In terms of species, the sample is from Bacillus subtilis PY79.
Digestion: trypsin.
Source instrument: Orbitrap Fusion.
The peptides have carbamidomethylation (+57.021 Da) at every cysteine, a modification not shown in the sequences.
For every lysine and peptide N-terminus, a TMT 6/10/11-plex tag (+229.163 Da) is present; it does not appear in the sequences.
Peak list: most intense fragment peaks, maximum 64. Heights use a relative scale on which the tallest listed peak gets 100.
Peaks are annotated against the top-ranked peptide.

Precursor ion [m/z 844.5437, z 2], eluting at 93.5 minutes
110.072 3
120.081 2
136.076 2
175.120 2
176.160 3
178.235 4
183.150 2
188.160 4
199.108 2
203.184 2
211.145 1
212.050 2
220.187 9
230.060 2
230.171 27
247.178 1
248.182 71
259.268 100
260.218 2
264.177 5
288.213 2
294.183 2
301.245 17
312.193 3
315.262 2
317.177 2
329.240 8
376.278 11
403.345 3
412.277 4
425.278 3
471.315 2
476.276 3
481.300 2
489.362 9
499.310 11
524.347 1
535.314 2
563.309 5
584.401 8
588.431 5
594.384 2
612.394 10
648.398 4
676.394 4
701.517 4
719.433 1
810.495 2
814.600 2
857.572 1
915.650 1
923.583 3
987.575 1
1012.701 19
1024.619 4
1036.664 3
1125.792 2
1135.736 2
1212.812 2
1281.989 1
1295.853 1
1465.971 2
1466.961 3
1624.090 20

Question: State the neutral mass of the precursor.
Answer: 1687.073 Da = 2 × (m/z − 1.00728).

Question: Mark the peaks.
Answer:
230.171 cleaved tag
294.183 int IPT-H2O
301.245 a(1)
312.193 int IPT
329.240 b(1)
376.278 y(1)
412.277 b(2)-CH4SO
425.278 int IPTL
476.276 b(2)
489.362 y(2)
499.310 b(3)-CH4SO
524.347 int PTLLV
535.314 a(3)
563.309 b(3)
588.431 y(3)
612.394 b(4)-CH4SO
648.398 a(4)
676.394 b(4)
701.517 y(4)
810.495 b(6)-CH4SO
814.600 y(5)
915.650 y(6)
923.583 b(7)-CH4SO
987.575 b(7)
1012.701 y(7)
1036.664 b(8)-CH4SO
1125.792 y(8)
1135.736 b(9)-CH4SO
1212.812 y(9)
1295.853 y(10)-CH4SO

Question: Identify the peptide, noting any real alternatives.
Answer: VM[Oxidation]SIPTLLVLK, probability 99%